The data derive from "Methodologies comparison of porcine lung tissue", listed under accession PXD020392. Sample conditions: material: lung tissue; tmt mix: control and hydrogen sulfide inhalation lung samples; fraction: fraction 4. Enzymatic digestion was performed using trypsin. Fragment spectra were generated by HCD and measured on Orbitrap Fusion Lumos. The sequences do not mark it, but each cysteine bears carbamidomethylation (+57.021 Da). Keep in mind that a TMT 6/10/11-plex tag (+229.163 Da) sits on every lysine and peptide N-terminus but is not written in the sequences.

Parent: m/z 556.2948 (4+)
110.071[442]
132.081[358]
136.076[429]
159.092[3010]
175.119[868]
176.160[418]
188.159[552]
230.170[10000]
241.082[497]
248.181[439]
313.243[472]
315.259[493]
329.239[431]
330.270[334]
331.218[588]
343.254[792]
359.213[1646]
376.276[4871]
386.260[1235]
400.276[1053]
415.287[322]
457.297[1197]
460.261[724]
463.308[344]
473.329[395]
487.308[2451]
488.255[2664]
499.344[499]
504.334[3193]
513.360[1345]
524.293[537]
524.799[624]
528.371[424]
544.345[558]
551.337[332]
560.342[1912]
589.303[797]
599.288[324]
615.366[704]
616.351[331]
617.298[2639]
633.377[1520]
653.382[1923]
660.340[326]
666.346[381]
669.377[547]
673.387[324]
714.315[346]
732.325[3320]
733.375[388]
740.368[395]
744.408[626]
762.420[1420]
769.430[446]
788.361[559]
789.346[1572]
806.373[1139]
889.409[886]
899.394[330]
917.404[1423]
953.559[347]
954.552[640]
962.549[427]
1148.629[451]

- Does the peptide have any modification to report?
  No modification to report.

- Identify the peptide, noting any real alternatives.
  EEEDGQWKEEQK
How sure: near certain, 99%
Not ruled out: nothing close

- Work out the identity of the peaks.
  230.170 is cleaved tag | 376.276 is y1 | 732.325 is b4 | 504.334 is y2 | 159.092 is imm W | 488.255 is b2 | 617.298 is b3 | 487.308 is y2-NH3 | 653.382 is y6++ | 560.342 is y5++ | 359.213 is b1 | 789.346 is b5 | 633.377 is y3 | 917.404 is b6 | 762.420 is y4 | 889.409 is a6 | 589.303 is a3 | 460.261 is a2 | 615.366 is y3-H2O | 744.408 is y4-H2O | 331.218 is a1 | 544.345 is internal WK | 714.315 is b4-H2O | 551.337 is y5-H2O++ | 616.351 is y3-NH3 | 899.394 is b6-H2O | 599.288 is b3-H2O | 673.387 is internal WKE

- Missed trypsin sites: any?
  Total missed: 1 (after K8).

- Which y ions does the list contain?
  y1, y2, y3, y4, y5 and y6.

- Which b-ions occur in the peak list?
  b1, b2, b3, b4, b5 and b6.